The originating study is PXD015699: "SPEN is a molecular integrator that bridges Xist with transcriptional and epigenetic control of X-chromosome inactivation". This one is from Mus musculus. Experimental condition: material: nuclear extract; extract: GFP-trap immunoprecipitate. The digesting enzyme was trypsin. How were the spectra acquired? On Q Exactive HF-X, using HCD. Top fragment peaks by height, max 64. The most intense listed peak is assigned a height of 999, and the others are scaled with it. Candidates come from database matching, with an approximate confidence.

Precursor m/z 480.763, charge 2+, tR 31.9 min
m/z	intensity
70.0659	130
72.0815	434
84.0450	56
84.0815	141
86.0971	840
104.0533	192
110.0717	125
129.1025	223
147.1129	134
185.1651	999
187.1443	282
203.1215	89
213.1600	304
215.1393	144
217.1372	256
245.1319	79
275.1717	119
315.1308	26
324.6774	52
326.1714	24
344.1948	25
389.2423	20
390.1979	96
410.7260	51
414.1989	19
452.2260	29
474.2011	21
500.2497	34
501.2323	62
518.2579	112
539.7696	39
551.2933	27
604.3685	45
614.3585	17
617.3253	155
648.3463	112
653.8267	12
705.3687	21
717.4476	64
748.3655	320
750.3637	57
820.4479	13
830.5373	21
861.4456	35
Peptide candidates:
* VIMVQDAGK [99%]
Modifications: none | Elemental formula: C41H73N11O13S | Calculated monoisotopic mass: 959.5110 Da | Share of listed intensity explained: 77% | Bond coverage: 7 of 8 | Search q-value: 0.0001 | Source protein: Protein ECT2 (Ect2, Q07139) | Location: 53-61 | Organism: Mus musculus
Peak assignments: 72.0815 = immonium V | 84.0450 = immonium Q-NH3 | 84.0815 = immonium K-NH3 | 86.0971 = immonium L/I | 104.0533 = immonium M | 129.1025 = y1-H2O | 147.1129 = y1 | 185.1651 = a2 | 213.1600 = b2 | 217.1372 = internal-IM-CO | 245.1319 = internal-IM | 275.1717 = y3 | 315.1308 = internal-QDA | 390.1979 = y4 | 414.1989 = internal-VQDA | 474.2011 = internal-MVQD | 500.2497 = y5-H2O | 501.2323 = y5-NH3 | 518.2579 = y5 | 617.3253 = y6 | 748.3655 = y7 | 861.4456 = y8